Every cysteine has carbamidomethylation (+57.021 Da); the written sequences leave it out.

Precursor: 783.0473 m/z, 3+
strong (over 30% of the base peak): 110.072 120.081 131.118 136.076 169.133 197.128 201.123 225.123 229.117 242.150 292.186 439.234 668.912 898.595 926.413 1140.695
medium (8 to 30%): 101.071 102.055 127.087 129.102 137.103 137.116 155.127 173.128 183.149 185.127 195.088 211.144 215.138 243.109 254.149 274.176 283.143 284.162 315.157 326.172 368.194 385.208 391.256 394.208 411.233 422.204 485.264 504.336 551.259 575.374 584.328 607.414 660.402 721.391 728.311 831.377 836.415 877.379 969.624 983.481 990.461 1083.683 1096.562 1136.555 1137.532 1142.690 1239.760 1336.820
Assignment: LQTSLTCNSM(ox)VLFDHVGCLK(+8), fairly high
Modified residues: oxidation on M10 and a heavy SILAC label on K20
Calculated monoisotopic mass: 2346.1262 Da
Share of listed intensity explained: 27%
Bonds covered: 8 of 19
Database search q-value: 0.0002
From protein: DNA topoisomerase 2-alpha (TOP2A, P11388)
Taxon: Homo sapiens
Precursor neutral mass: 2346.120 Da
Stretches of unproven order: L1-Q2, T3-V11, G17-L19
Peak assignments:
101.071 immonium Q
110.072 immonium H
120.081 immonium F
137.116 y1-H2O+
155.127 y1+
225.123 b2-NH3+
242.150 b2+
284.162 y5-NH3++
326.172 b3-NH3+
485.264 y4+
584.328 y5+
721.391 y6+
836.415 y7+
983.481 y8+
1096.562 y9+

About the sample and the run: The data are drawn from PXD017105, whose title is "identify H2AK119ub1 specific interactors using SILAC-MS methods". Species: Homo sapiens. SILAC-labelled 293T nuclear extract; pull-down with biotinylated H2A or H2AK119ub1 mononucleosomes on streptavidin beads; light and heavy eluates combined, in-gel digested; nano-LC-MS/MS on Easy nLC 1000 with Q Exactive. Sample details: strain: HEK293T; material: nuclear extract pull-down; extract: mononucleosome pull-down, in-gel digest; bait: H2AK119ub1 mononucleosome and unmodified H2A mononucleosome mixed. The peptides come from proteins digested with trypsin. Precursors were fragmented using HCD; instrument: Q Exactive.